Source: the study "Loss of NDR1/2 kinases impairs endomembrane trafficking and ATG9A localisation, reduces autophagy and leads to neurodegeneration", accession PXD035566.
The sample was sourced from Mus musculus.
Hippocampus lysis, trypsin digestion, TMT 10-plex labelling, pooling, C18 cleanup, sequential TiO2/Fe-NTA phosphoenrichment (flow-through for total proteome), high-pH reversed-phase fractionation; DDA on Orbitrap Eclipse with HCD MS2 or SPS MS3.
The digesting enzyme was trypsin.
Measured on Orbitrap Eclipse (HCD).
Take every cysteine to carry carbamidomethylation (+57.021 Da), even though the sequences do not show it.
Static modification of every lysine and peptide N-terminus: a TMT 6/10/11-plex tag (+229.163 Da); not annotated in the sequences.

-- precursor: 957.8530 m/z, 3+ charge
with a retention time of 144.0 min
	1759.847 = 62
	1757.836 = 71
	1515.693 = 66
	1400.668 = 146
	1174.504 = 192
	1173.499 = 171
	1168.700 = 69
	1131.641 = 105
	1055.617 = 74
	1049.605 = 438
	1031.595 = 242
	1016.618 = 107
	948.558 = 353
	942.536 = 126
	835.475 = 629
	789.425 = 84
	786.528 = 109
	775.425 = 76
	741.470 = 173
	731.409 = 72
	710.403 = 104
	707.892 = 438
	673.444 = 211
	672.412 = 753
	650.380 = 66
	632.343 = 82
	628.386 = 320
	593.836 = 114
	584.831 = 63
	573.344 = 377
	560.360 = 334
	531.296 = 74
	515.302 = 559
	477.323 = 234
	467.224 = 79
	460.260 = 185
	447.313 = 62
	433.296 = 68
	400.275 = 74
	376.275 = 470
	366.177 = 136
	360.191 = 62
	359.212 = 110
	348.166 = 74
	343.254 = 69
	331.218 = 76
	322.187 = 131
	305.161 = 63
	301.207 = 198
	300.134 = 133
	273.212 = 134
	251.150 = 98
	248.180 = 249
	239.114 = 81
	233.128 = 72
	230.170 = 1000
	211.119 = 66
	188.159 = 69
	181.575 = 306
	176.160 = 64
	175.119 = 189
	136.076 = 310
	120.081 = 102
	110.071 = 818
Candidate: ETLVYLTHLDYVDTEIIM(ox)TK
Assignment confidence: 0.99
Alternatives: n/a
Chemical formula: C125[13C]8H213N25[15N]2O40S
Mass error: -0.7 ppm
Matched intensity: 64%
Backbone bonds with an ion: 13 of 19
Source protein: Exportin-1 (Xpo1, Q6P5F9)
Organism: Mus musculus
Measured neutral mass: 2870.537 Da
Order taken from the database: V12-M18
Fragment ions:
m/z 110.071: imm. H
m/z 136.076: imm. Y
m/z 211.119: TH-CO internal
m/z 230.170: intact tag
m/z 239.114: TH internal
m/z 251.150: HL internal
m/z 331.218: a1
m/z 359.212: b1
m/z 366.177: HLD internal
m/z 376.275: y1
m/z 460.260: b2
m/z 467.224: THLD internal
m/z 477.323: y2
m/z 560.360: y3-CH4SO
m/z 573.344: b3
m/z 584.831: b8-H2O 2+
m/z 593.836: b8 2+
m/z 650.380: b9 2+
m/z 672.412: b4
m/z 673.444: y4-CH4SO
m/z 707.892: b10 2+
m/z 786.528: y5-CH4SO
m/z 789.425: b11 2+
m/z 835.475: b5
m/z 948.558: b6
m/z 1016.618: y7-CH4SO
m/z 1031.595: b7-H2O
m/z 1049.605: b7
m/z 1131.641: y8-CH4SO